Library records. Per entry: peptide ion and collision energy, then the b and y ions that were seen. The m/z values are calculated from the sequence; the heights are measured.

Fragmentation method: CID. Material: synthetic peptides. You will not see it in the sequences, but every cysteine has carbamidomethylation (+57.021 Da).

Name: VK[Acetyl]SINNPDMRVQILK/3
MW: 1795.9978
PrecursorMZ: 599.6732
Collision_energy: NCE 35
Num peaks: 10
270.181 80 b(2)
357.213 20 b(3)
444.278 130 y(7)²⁺
550.318 30 y(9)²⁺
664.361 60 y(11)²⁺
720.903 90 y(12)²⁺
764.419 999 y(13)²⁺
769.411 20 b(13)²⁺
849.472 70 y(14)²⁺
910.463 20 b(8)

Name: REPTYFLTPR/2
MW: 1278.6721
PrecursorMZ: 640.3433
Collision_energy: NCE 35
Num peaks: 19
272.172 110 y(2)
286.151 230 b(2)
373.219 40 y(3)
397.695 20 b(6)²⁺
454.237 10 b(7)²⁺
484.251 20 b(4)
486.303 50 y(4)
497.771 50 y(8)²⁺
504.761 40 b(8)²⁺
633.372 110 y(5)
647.315 70 b(5)
794.383 170 b(6)
796.435 80 y(6)
897.483 30 y(7)
907.467 240 b(7)
994.536 999 y(8)
1008.515 460 b(8)
1105.568 140 b(9)
1123.578 400 y(9)

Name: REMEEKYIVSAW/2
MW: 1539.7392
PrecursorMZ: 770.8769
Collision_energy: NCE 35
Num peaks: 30
276.134 120 y(2)
286.151 70 b(2)
363.166 100 y(3)
402.189 40 b(6)²⁺
417.191 190 b(3)
433.742 10 y(7)²⁺
462.235 130 y(4)
483.721 120 b(7)²⁺
540.263 180 b(8)²⁺
546.234 470 b(4)
562.785 320 y(9)²⁺
575.319 729 y(5)
589.797 480 b(9)²⁺
628.305 50 y(10)²⁺
633.313 260 b(10)²⁺
668.832 999 b(11)²⁺
675.277 699 b(5)
692.826 160 y(11)²⁺
738.382 110 y(6)
803.372 470 b(6)
866.477 70 y(7)
966.435 300 b(7)
995.520 140 y(8)
1079.519 809 b(8)
1124.562 60 y(9)
1178.587 869 b(9)
1255.603 20 y(10)
1265.620 50 b(10)
1336.657 50 b(11)
1384.645 10 y(11)

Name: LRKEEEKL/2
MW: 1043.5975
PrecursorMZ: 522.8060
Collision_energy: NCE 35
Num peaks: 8
260.197 170 y(2)
389.239 50 y(3)
393.211 20 b(6)²⁺
457.259 90 b(7)²⁺
466.264 330 y(7)²⁺
656.373 569 b(5)
785.415 999 b(6)
913.510 90 b(7)

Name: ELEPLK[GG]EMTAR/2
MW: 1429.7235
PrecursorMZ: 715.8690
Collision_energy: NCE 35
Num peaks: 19
243.134 20 b(2)
246.156 20 y(2)
347.204 60 y(3)
372.177 30 b(3)
425.216 20 y(6)²⁺
478.244 80 y(4)
481.758 20 y(7)²⁺
530.284 999 y(8)²⁺
582.313 50 b(5)
594.806 90 y(9)²⁺
607.287 200 y(5)
651.348 120 y(10)²⁺
824.451 30 b(6)
849.425 110 y(6)
953.494 10 b(7)
962.509 20 y(7)
1059.562 300 y(8)
1084.534 10 b(8)
1188.604 20 y(9)

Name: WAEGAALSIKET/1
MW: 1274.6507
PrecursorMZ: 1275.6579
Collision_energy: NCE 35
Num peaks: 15
377.203 10 y(3)
515.225 20 b(5)
577.319 90 y(5)
586.262 60 b(6)
690.403 90 y(6)
699.346 200 b(7)
761.440 90 y(7)
786.378 90 b(8)
832.477 20 y(8)
889.499 160 y(9)
899.462 190 b(9)
1018.542 160 y(10)
1027.557 110 b(10)
1089.579 20 y(11)
1156.600 999 b(11)